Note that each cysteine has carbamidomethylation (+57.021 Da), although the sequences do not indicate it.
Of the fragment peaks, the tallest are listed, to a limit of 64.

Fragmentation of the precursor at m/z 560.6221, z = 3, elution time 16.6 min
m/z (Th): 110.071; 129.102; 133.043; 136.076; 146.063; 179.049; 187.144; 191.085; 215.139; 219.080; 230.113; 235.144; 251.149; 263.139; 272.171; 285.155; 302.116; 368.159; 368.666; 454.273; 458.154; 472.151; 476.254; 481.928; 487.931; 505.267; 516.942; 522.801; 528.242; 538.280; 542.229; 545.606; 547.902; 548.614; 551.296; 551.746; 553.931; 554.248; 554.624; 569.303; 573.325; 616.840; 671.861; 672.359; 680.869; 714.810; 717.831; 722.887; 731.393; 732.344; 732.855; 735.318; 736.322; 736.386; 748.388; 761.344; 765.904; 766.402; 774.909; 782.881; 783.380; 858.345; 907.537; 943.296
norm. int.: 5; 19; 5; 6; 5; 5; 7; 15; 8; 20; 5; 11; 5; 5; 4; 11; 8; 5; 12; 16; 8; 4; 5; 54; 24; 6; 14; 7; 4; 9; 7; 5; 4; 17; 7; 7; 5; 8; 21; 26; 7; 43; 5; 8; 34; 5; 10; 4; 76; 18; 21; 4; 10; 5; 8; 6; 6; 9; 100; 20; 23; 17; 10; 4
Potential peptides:
1) MSTQSTHPLKPEAPR | 99%
Modified residues: none; Calculated monoisotopic mass: 1678.8461 Da; Error: -1.0 ppm; Share of listed intensity explained: 56%; Bonds covered: 9 of 14; Observed mass: 1678.844 Da; Order taken from the database: P8-K10, P11-A13, P14-R15
Fragment assignments: {"774.909": "y14(2+)", "731.393": "y13(2+)", "616.840": "y11(2+)", "680.869": "y12(2+)", "569.303": "y5", "487.931": "y13(3+)", "554.624": "precursor-18(3+)", "219.080": "b2", "454.273": "y8(2+)", "191.085": "a2", "516.942": "y14(3+)", "285.155": "y5(2+)", "907.537": "y8", "766.402": "y14-17(2+)", "672.359": "y12-17(2+)", "302.116": "b3-18", "551.296": "y5-18", "522.801": "y9(2+)", "573.325": "y10(2+)", "765.904": "y14-18(2+)", "671.861": "y12-18(2+)", "230.113": "internal-TQ", "110.071": "Imm-H", "722.887": "y13-17(2+)", "272.171": "y2"}

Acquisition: Recorded for this sample: run type: standard. Fragmentation used: HCD. The sample consists of synthetic peptides.